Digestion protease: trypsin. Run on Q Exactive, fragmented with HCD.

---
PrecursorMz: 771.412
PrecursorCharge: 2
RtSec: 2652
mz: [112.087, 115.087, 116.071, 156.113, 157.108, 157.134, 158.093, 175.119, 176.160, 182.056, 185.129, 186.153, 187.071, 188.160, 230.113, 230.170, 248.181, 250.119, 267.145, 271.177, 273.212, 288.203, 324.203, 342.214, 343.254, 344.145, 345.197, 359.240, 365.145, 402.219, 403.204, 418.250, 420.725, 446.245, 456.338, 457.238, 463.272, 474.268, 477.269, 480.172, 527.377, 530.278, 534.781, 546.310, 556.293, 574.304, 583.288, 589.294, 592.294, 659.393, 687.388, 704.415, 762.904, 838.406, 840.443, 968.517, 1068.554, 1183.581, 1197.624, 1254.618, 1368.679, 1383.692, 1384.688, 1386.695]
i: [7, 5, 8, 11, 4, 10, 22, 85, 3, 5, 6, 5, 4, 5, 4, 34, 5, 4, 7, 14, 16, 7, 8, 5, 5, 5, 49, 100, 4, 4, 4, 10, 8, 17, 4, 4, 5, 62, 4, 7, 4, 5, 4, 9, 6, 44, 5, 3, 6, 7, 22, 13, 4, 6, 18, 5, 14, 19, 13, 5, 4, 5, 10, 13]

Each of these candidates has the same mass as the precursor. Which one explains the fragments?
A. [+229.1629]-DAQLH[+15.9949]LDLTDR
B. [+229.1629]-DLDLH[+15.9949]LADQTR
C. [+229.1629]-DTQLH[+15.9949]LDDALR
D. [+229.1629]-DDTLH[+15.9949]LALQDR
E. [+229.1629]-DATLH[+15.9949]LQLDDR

Answer: C
For the b and y ions, the match counts are 3 for A, 3 for B, 19 for C, 3 for D and 3 for E.

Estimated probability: 90%
Assignments: 359.240 [y3], 175.119 [y1], 474.268 [y4], 345.197 [b1], 574.304 [b3], 230.170 [intact tag], 158.093 [y1-17], 687.388 [b4], 1183.581 [b8], 840.443 [b5], 446.245 [b2], 271.177 [y2-17], 1068.554 [b7], 1197.624 [y10], 157.134 [int(AL-28)], 418.250 [a2], 546.310 [a3], 420.725 [b5^2+], 288.203 [y2], 112.087 [R-17 immonium], 267.145 [int(LH[+15.9949])], 659.393 [a4], 592.294 [b8^2+], 185.129 [int(AL)], 838.406 [y7-17], 556.293 [b3-18], 342.214 [y3-17], 344.145 [int(LDD)], 1254.618 [b9], 968.517 [y8], 583.288 [b8-18^2+], 762.904 [precursor-17^2+], 157.108 [y1-18], 477.269 [b6^2+], 457.238 [y4-17], 534.781 [b7^2+], 230.113 [int(TQ)], 187.071 [int(DA)], 589.294 [y5]